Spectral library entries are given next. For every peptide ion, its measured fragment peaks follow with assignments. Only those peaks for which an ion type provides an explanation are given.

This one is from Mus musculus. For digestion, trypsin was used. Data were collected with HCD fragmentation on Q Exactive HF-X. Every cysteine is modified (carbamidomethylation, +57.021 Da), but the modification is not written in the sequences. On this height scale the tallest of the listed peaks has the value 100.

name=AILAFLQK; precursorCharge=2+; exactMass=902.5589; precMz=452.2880
Ion m/z      Int.         ion
101.07       5            immonium Q
120.08       15           immonium F
129.10       7            y1-H2O
147.11       6            y1
157.13       100          a2
185.13       41           b2
242.15       5            LQ internal
257.16       6            y2-H2O
258.14       11           y2-NH3
275.17       11           y2
298.21       6            b3
332.20       15           LAF internal
388.26       10           y3
535.32       19           y4
606.36       27           y5
719.44       54           y6
Reliability: 0.99

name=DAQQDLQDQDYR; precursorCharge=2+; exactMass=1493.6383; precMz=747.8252
Ion m/z      Int.         ion
101.07       100          immonium Q
159.08       48           a2
175.12       44           y1
187.07       66           b2
200.10       22           AQ internal
257.13       19           QQ internal
315.13       50           b3
338.18       85           y2
453.21       21           y3
558.22       21           b5
581.27       42           y4
645.80       27           y10-H2O 2+
646.29       27           y10-H2O 2+ isotope
696.29       73           y5
807.34       19           y6-NH3
824.36       81           y6
937.44       63           y7
1052.47      92           y8
1163.50      31           y9-NH3
1180.53      60           y9
Reliability: 0.99

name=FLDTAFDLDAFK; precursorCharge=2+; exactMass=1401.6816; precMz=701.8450
Ion m/z      Int.         ion
120.08       100          immonium F
129.10       14           y1-H2O
147.11       9            y1
217.08       9            DT internal
233.17       93           a2
261.16       25           b2
294.18       6            y2
365.22       11           y3
376.19       16           b3
480.25       9            y4
593.33       13           y5
708.36       12           y6
855.43       29           y7
926.46       18           y8
1027.51      19           y9
1124.53      7            y10-H2O
1142.54      52           y10
1255.63      5            y11
Reliability: 0.90